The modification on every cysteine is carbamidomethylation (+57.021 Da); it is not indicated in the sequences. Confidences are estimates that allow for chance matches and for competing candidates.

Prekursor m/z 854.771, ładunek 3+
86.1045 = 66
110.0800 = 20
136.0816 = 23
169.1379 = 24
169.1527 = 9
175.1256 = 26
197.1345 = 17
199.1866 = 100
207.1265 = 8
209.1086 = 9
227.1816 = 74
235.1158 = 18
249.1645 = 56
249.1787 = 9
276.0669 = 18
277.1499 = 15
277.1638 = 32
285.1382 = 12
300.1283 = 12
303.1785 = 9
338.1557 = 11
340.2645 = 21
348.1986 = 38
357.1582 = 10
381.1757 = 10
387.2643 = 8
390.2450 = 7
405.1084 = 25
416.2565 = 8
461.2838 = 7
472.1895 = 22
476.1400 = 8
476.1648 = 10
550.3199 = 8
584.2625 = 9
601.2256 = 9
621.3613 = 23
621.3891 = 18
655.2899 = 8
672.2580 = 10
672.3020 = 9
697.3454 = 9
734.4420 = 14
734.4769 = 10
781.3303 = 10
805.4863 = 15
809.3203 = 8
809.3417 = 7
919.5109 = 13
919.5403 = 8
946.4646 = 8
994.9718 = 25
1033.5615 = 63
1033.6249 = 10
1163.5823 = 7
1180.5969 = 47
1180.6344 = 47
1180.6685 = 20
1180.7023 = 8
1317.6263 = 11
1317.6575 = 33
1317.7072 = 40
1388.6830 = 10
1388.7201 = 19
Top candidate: LILYAPVCDEAHFNNAIAYLVR [very high]
Modified residues: only the fixed ones | Theoretical neutral mass: 2561.3101 Da | Explained intensity: 26% | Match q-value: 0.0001 | Precursor neutral mass: 2561.291 Da | Order not shown by the fragments: Y4-A5, V7-E10, L20-R22
What each peak is:
mz,ion
300.13,int NNA
340.26,b3
387.26,y3
476.14,int CDEA
550.32,y4
601.23,int PVCDE
621.36,y5
672.26,int PVCDEA
734.44,y6
805.49,y7
919.54,y8
946.46,y16²⁺
994.97,y17²⁺
1033.56,y9
1180.63,y10
1317.71,y11
1388.72,y12

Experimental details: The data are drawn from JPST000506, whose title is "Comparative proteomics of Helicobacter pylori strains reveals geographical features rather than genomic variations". Sample details: organism: Helicobacter pylori. The peptides come from proteins digested with trypsin.